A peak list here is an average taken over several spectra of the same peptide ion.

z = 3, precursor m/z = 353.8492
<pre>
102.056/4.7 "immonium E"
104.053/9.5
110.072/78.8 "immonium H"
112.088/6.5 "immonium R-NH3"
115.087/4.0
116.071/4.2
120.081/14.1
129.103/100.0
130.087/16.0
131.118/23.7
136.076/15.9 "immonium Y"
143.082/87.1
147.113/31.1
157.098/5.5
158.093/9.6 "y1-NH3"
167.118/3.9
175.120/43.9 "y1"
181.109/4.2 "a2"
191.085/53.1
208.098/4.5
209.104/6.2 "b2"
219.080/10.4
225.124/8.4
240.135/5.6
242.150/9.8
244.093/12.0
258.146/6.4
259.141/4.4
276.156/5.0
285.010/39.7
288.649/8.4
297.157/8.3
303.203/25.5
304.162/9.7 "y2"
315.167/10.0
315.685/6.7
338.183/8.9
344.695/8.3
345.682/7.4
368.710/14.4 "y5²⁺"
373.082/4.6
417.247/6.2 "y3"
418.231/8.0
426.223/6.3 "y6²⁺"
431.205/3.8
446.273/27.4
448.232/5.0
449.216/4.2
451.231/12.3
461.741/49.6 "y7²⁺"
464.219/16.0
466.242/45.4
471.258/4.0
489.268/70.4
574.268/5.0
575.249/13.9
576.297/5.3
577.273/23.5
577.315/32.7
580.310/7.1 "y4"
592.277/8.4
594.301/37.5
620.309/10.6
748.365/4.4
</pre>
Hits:
1) HADRYIER (very high)
Modified residues: none
Molecular formula: C45H70N16O14
Monoisotopic mass: 1058.5257 Da
Backbone bonds with an ion: 7 of 7
Protein match: Bacterioferritin (bfr, P0ABD3)
Location: 54-61
Organism: Escherichia coli

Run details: Sample source (organism): Escherichia coli. Fragmentation by HCD.